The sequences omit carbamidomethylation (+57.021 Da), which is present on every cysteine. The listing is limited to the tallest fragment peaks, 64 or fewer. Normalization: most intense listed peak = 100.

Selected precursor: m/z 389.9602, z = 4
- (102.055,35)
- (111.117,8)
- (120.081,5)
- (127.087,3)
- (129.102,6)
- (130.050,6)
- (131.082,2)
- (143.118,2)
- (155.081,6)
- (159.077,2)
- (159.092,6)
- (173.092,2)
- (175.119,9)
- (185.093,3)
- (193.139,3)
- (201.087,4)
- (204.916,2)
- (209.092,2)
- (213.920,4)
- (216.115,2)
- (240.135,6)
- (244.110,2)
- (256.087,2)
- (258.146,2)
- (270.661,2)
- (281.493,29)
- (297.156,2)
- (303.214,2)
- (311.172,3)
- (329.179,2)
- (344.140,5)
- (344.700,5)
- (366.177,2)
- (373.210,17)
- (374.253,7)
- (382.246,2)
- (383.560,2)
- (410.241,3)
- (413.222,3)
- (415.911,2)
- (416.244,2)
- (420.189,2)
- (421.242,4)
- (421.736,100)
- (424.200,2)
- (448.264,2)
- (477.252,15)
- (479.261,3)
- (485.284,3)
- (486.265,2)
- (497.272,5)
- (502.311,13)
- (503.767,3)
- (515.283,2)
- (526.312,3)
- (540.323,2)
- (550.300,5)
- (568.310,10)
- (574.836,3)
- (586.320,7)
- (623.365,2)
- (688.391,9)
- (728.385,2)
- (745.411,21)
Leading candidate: EKGLSAEPGWQAKR, probability 99%
Formula: C68H109N21O21; Monoisotopic mass: 1555.8107 Da; Precursor mass error: +0.6 ppm; Bond coverage: 10 of 13; Protein: Chromogranin-A (CHGA, P10645); Taxon: Homo sapiens; Neutral mass: 1555.812 Da
Ions assigned:
175.119  y1
303.214  y2
374.253  y3
502.311  y4
688.391  y5
344.700  y5++
745.411  y6
373.210  y6++
421.736  y7++
281.493  y7+++
258.146  b2
515.283  b5
586.320  b6
485.284  y4-NH3
728.385  y6-NH3
413.222  y7-NH3++
477.252  y8-H2O++
240.135  b2-H2O
297.156  b3-H2O
410.241  b4-H2O
497.272  b5-H2O
568.310  b6-H2O
102.055  a1
127.087  internal PG-CO
131.082  internal SA-CO
155.081  internal PG
159.077  internal SA
173.092  internal AE-CO
201.087  internal AE
216.115  internal GW-CO
244.110  internal GW
159.092  imm(W)

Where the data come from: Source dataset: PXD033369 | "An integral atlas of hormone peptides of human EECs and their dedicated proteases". Origin (species): Homo sapiens. Sample conditions: genotype: CPE knockout. Measurement was carried out with no protease digestion. Mass spectrometer used: Orbitrap Exploris 480.